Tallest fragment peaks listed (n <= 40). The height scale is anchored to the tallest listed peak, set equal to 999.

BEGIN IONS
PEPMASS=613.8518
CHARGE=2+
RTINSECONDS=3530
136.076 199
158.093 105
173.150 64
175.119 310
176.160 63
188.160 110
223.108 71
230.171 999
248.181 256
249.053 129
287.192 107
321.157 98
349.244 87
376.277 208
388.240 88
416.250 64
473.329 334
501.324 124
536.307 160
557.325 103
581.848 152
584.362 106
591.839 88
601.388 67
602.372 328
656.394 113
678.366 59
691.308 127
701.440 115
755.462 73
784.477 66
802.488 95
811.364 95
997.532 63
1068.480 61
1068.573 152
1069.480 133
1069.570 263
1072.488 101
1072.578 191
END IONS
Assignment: (tmt)-GTLTVTSYR [confident]
Modified residues: a TMT 6/10/11-plex tag on the N-terminus
Molecular formula: C51[13C]4H92N13[15N]O17
Monoisotopic mass: 1225.6869 Da
Intensity explained: 50%
Cleavages seen: 7 of 8
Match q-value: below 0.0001
Protein: Phosphatidylinositol-3,5-bisphosphate 3-phosphatase MTMR2 (Mtmr2, Q9Z2D1)
Protein's organism: Mus musculus
Measured neutral mass: 1225.689 Da
Residues whose order the peaks leave open: S7-Y8
Ion assignments: {"immonium Y": 136.076, "y1-NH3": 158.093, "y1": 175.119, "intact tag": 230.171, "b1": 287.192, "y2-NH3": 321.157, "b2": 388.240, "a3": 473.329, "b3": 501.324, "b4-H2O": 584.362, "b4": 602.372, "b5": 701.440, "b6-H2O": 784.477, "b6": 802.488}

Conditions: Taxon: Mus musculus. Experimental condition: material: spinal cord, Triton X-100 insoluble fraction; extract: 0.5% Triton X-100 insoluble fraction. Proteins were digested with trypsin. MS instrument: Orbitrap Fusion Lumos.